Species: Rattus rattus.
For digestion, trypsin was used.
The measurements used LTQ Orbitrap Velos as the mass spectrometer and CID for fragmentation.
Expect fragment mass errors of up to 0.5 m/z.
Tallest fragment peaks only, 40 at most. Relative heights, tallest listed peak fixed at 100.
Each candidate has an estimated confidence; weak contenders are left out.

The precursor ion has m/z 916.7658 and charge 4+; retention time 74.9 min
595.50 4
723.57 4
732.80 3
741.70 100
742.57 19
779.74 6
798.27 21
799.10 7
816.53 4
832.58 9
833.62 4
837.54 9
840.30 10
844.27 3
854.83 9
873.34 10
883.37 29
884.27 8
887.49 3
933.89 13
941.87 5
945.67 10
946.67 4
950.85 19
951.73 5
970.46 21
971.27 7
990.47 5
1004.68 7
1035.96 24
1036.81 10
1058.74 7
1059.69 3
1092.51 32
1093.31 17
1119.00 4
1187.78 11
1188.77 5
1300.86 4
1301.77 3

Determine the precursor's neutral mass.
Multiplying (m/z − 1.00728) by 4 gives a neutral mass of 3663.034 Da.

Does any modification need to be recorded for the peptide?
Yes, specifically an iTRAQ 8-plex tag on the N-terminus and an iTRAQ 8-plex tag on K29.

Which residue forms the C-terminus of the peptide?
Lysine (K).

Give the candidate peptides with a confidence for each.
{"(+304.21)-ELEGVILELQEQLTGLIPGDHAPLAQGSK(+304.21)": "99%"}

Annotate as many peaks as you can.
{"595.50": "y(3)", "723.57": "y(4)", "741.70": "y(12)++", "798.27": "y(13)++", "832.58": "b(5)", "833.62": "b(5) M+1", "854.83": "y(14)++", "883.37": "y(15)++", "933.89": "y(16)++", "945.67": "b(6)", "946.67": "b(6) M+1", "950.85": "b(14)++", "1004.68": "y(7)", "1035.96": "b(16)++", "1092.51": "b(17)++", "1187.78": "b(8)", "1188.77": "b(8) M+1", "1300.86": "b(9)", "1301.77": "b(9) M+1"}

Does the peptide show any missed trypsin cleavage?
Count: 0.

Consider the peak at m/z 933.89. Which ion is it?
You are looking at y(16)++ at m/z 933.89, which corresponds to the last 16 residues (TGLIPGDHAPLAQGSK), charge 2+.